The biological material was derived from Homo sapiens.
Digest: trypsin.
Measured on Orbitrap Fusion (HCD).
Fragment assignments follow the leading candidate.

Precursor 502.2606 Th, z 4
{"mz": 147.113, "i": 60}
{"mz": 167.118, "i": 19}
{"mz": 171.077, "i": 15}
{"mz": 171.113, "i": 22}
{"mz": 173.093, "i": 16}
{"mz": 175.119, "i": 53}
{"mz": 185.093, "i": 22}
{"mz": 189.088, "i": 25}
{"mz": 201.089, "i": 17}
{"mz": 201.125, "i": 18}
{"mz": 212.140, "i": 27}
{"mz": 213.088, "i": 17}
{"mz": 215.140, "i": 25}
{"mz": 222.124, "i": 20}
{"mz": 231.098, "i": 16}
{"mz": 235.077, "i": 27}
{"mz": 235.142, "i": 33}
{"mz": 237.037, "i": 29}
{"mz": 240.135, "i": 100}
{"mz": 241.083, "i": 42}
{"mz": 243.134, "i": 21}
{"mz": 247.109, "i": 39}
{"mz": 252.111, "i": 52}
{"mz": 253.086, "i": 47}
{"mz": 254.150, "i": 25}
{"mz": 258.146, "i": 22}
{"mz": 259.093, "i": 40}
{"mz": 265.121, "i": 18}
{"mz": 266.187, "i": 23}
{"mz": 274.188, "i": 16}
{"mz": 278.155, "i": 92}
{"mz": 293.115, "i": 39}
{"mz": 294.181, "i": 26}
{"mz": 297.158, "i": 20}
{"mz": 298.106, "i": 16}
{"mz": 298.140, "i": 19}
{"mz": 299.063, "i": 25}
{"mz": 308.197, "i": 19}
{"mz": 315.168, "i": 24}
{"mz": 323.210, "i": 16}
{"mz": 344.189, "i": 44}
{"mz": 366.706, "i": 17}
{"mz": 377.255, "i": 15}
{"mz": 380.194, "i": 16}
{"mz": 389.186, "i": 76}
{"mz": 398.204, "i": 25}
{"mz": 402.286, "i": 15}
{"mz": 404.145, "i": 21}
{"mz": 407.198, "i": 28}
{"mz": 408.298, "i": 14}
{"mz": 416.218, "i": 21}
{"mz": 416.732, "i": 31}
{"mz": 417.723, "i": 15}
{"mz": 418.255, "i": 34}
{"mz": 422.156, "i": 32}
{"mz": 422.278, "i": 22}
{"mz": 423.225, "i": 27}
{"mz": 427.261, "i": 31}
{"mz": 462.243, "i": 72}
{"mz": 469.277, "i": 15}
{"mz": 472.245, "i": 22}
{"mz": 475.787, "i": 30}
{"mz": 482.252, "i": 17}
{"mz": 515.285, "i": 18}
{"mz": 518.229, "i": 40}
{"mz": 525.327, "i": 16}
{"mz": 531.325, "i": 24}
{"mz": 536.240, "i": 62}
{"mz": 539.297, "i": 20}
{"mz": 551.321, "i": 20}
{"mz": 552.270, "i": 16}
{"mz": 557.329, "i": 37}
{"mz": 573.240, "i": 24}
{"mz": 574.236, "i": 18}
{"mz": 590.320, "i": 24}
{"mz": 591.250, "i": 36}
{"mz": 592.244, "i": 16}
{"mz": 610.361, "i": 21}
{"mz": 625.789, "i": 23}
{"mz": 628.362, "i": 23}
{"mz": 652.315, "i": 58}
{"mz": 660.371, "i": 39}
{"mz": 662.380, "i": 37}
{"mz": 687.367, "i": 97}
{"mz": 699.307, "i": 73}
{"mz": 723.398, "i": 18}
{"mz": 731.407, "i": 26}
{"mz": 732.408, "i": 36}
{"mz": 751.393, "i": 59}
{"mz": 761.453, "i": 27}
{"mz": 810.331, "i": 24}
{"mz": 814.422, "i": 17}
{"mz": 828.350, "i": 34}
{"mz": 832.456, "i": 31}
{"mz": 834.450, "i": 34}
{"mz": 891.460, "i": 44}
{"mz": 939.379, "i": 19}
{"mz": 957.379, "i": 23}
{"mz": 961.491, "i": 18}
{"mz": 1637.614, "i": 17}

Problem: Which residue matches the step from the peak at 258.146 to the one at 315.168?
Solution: Gap 57.022: glycine (G), residue mass 57.021.

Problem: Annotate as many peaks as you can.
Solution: y1 (147.113), y2 (278.155), y3 (407.198), y4 (536.240), y5 (699.307), y6 (828.350), y10++ (625.789), b2 (258.146), b3 (315.168), b4 (416.218), b5 (515.285), b6 (628.362), b8++ (427.261), b9++ (475.787), b10++ (525.327), y3-H2O (389.186), y4-H2O (518.229), y6-H2O (810.331), y7-H2O (939.379), b2-H2O (240.135), b3-H2O (297.158), b3-NH3 (298.140), b4-H2O (398.204), b6-H2O (610.361), b8-H2O++ (418.255), internal PPV (294.181), internal KPP (323.210), internal EEY-H2O (404.145), internal EEY (422.156), internal KPPV (422.278), internal PPVE (423.225), internal PPVEE (552.270)

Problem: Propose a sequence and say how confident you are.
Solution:
#1 EKGTVIKPPVEEYEEMK, 99%

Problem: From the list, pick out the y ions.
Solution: y1, y2, y3, y4, y5, y6 and y10.

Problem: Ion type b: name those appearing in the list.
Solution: b2, b3, b4, b5, b6, b8, b9 and b10.

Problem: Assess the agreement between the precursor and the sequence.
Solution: The error is +2.7 ppm, given a calculated m/z of 502.2592.